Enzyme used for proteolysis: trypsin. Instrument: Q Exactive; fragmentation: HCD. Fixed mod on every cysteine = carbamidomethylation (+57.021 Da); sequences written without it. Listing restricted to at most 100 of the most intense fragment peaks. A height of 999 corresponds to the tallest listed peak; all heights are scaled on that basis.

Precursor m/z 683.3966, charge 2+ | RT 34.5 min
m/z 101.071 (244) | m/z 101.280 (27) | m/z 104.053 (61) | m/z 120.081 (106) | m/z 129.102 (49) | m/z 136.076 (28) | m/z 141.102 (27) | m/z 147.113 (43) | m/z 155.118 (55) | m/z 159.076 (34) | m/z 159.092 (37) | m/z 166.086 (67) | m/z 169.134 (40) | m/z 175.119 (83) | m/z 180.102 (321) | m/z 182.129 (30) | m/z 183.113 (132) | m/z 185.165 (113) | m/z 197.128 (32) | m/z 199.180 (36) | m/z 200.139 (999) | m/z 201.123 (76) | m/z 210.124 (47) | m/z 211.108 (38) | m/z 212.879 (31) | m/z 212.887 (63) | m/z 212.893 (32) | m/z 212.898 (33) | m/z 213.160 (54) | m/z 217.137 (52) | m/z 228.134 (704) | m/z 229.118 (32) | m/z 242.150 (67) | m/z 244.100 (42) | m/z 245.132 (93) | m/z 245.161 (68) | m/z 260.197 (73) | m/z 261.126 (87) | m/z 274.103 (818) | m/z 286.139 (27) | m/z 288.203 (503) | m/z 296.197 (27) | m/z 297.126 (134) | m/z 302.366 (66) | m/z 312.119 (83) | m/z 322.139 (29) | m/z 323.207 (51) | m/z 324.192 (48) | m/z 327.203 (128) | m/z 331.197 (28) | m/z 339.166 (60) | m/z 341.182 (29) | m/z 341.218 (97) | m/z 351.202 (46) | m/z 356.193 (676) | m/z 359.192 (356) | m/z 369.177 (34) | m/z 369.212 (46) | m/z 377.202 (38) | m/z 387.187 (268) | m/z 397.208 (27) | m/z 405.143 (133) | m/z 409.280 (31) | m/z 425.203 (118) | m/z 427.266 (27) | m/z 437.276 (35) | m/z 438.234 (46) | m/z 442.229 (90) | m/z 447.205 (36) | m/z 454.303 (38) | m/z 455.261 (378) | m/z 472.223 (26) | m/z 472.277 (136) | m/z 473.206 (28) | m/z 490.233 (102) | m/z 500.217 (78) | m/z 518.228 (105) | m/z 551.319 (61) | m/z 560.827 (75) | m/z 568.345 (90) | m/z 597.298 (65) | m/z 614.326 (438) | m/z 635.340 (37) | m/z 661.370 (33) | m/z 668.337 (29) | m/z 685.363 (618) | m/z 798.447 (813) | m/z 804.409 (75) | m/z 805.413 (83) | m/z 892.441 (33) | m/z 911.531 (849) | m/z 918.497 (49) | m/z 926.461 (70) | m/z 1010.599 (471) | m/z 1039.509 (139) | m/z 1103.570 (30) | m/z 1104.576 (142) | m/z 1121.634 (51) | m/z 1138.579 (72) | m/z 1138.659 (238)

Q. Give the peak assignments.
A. 175.12 y1; 288.20 y2; 614.33 y5; 685.36 y6; 798.45 y7; 911.53 y8; 1010.60 y9; 1138.66 y10; 228.13 b2; 356.19 b3; 455.26 b4; 568.35 b5; 597.30 y5-NH3; 668.34 y6-NH3; 1121.63 y10-NH3; 560.83 y10-H2O++; 210.12 b2-H2O; 211.11 b2-NH3; 339.17 b3-NH3; 438.23 b4-NH3; 551.32 b5-NH3; 200.14 a2; 427.27 a4; 185.17 int(VI-CO); 201.12 int(DL-CO); 213.16 int(VI); 229.12 int(DL); 242.15 int(IQ); 341.22 int(IQV); 454.30 int(IQVI); 101.07 imm. Q

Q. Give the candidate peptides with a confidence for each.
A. NIQVIIAPNDLR - almost certain, 99%

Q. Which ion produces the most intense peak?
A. The peak at m/z 200.139 is a2: the first 2 residues (NI), charge 1+, minus CO.

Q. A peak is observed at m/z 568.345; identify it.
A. That's b5 at m/z 568.345, in other words the first 5 residues (NIQVI), charge 1+.

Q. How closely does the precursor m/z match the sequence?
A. The theoretical value, m/z 683.3961, yields a relative error of +0.8 ppm.

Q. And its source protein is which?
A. Lipoprotein (lssA, Q83XL0), residues 196 to 207; number of other genes with the same peptide: 3.